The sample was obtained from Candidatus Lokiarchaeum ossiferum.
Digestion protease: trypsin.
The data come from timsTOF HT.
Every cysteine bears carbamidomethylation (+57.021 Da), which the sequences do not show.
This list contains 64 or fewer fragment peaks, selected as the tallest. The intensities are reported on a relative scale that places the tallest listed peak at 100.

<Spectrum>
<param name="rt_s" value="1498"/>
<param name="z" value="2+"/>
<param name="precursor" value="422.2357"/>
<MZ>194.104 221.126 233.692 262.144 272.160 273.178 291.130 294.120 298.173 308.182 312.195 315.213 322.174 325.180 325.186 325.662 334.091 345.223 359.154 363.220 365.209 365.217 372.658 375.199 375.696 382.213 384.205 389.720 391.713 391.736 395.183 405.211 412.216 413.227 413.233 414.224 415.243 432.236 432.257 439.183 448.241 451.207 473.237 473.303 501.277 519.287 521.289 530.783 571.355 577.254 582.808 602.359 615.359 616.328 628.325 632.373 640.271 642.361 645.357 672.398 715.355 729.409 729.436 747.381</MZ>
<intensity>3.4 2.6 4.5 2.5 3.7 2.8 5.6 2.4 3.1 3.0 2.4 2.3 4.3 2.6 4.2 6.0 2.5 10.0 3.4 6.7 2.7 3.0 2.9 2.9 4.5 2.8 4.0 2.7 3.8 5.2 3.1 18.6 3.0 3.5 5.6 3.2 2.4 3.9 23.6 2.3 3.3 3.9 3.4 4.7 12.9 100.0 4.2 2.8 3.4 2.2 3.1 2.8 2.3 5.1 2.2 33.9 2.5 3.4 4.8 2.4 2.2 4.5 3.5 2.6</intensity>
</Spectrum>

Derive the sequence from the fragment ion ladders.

The precursor sits at m/z 422.2357 with charge 2+, so the neutral mass is 842.457 Da.

Here is the y series, read from the C-terminus and starting from water plus a proton (19.018):
y 345.223: +326.205 = residues not identified by this step
y 432.257: +87.034 = S
y 519.287: +87.030 = S
y 632.373: +113.086 = L/I
y 729.436: +97.063 = P
Taking the last y ion from MH+ leaves 114.03 = N

b series read N-terminus first; origin at a proton (1.007):
b 325.186: +324.179 = residues not identified by this step
b 412.216: +87.030 = S

Sequence with mass gaps: NPLSS<gap 326.205>. Mass does not tell L from I, so L stands for either.

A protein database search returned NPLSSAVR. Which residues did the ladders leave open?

Gap 326.205 -> AVR (326.207)
Whole peptide: calculated 842.461 Da, measured 842.457.

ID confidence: 95%
Ion assignments: 308.182 is y(6)-NH3²⁺, 325.186 is b(3), 345.223 is y(3), 365.217 is y(7)²⁺, 412.216 is b(4), 413.233 is parent-H2O²⁺, 432.257 is y(4), 501.277 is y(5)-H2O, 519.287 is y(5), 632.373 is y(6), 729.436 is y(7)